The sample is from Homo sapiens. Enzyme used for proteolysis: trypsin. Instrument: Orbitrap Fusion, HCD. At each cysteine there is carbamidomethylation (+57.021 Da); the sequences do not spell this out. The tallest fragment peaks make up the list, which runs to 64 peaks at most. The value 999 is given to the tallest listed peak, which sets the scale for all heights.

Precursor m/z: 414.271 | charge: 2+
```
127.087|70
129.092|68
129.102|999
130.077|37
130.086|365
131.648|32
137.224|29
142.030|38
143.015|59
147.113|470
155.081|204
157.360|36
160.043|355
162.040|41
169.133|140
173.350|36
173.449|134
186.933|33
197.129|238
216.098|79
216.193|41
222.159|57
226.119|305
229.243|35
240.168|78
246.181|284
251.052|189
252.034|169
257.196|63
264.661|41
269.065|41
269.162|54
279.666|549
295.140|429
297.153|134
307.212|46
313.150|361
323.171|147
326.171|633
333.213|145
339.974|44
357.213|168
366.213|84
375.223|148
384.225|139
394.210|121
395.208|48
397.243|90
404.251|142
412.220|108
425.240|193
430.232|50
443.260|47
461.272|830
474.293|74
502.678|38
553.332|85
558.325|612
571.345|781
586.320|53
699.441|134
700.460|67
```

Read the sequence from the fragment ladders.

Precursor: m/z 414.271; charge: 2+; neutral mass: 826.527 Da.

y series, C-terminal residue first, counted from water plus a proton (19.018):
y1 147.113: +128.095 = K
y2 246.181: +99.068 = V
y3 375.223: +129.042 = E
y4 474.293: +99.070 = V
y5 571.345: +97.052 = P
y6 699.441: +128.096 = K
From the last y ion to the whole peptide (MH+): 128.09 = K

Record: peptide KKPVEVK, matched; mass 826.528 Da, calculated.

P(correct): 0.99
Peak identities: 129.102 [y1-H2O], 130.086 [y1-NH3], 147.113 [y1], 240.168 [b2-NH3], 246.181 [y2], 257.196 [b2], 326.171 [int. PVE], 357.213 [y3-H2O], 375.223 [y3], 425.240 [int. PVEV], 474.293 [y4], 553.332 [y5-H2O], 571.345 [y5], 699.441 [y6]